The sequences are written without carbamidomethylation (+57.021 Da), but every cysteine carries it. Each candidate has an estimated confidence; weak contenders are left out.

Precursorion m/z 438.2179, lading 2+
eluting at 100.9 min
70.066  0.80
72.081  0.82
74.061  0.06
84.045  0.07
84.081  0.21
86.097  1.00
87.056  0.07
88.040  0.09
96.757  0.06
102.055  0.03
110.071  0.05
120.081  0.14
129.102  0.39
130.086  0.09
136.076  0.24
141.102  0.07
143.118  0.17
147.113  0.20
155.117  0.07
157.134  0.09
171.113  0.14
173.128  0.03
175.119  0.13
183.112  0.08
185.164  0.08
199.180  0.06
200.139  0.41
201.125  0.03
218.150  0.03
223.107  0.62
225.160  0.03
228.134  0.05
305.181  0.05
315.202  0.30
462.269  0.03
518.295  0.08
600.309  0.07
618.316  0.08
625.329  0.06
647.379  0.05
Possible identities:
- SYYFPAK - 0.99
PTMs: none
Formula: C44H58N8O11
Calculated monoisotopic mass: 874.4225 Da
Share of listed intensity explained: 50%
Measured neutral mass: 874.421 Da
Order taken from the database: S1-Y2
Peak labels:
70.066 imm P
84.081 imm K-NH3
120.081 imm F
129.102 y1-H2O
130.086 y1-NH3
136.076 imm Y
147.113 y1
200.139 y2-H2O
201.125 y2-NH3
218.150 y2
223.107 a2
315.202 y3
462.269 y4
625.329 y5

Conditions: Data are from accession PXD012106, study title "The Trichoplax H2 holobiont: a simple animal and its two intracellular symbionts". Sample from Trichoplax sp. H2. Conditions of this sample: material: whole animals. Protease for the digest: trypsin. Instrument: Q Exactive, HCD.